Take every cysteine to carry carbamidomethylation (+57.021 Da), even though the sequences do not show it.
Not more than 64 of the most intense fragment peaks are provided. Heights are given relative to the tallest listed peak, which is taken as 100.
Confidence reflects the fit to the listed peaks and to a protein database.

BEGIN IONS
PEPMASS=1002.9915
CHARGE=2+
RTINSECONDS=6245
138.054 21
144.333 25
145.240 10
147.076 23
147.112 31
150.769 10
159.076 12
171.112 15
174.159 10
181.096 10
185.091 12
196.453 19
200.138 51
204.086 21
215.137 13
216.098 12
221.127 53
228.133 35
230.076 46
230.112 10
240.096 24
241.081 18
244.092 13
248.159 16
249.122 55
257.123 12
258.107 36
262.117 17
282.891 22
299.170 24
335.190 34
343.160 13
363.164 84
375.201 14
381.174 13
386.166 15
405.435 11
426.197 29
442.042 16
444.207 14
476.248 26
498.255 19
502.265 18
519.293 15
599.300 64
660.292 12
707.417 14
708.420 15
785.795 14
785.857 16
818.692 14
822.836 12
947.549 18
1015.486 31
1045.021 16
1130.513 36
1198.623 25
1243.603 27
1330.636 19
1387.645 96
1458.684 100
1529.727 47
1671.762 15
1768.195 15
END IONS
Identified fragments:
m/z 147.11: y1
m/z 200.14: internal NL-28
m/z 216.10: internal AGS
m/z 221.13: a2
m/z 228.13: internal NL
m/z 248.16: y2
m/z 249.12: b2
m/z 262.12: internal FN
m/z 299.17: internal NLA
m/z 335.19: y3
m/z 363.16: b3
m/z 375.20: internal FNL
m/z 476.25: b4
m/z 498.26: y4
m/z 599.30: y5
m/z 1015.49: y9
m/z 1130.51: y10
m/z 1243.60: y11
m/z 1330.64: y12
m/z 1387.65: y13
m/z 1458.68: y14
m/z 1529.73: y15
Top candidate: TFNLAAGSLDSTEVTYSTK - 0.99
Elemental formula: C87H137N21O33
Share of listed intensity explained: 56%
From protein: Pyridoxal-dependent decarboxylase domain-containing protein 1 (PDXDC1, A0A671V460)
Measured neutral mass: 2003.968 Da
Residues the ladder does not order: T1-F2, S11-V14

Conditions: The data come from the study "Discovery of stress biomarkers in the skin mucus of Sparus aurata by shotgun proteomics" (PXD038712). In terms of species, the sample is from Sparus aurata. Experimental condition: material: skin mucus; treatment: hypoxia. Digestion protease: trypsin. Note that the instrument was Q Exactive.